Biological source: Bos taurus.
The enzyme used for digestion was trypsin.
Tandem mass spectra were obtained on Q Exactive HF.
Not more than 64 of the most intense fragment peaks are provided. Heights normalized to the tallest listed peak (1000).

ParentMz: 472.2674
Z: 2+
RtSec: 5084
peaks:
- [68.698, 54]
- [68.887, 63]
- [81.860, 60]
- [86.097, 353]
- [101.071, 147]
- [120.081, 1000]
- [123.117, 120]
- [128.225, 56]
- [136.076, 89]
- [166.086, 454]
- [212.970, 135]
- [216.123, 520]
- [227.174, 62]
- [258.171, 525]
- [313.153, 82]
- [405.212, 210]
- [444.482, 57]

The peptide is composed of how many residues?
Its length is 7 residues.

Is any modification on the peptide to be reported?
No, none to report.

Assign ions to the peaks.
y1 at 166.086, y2 at 313.153, b3 at 405.212, LL internal at 227.174, immonium L/I at 86.097, immonium Q at 101.071, immonium F at 120.081, immonium Y at 136.076

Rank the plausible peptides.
{"LYQLLFF": "90%"}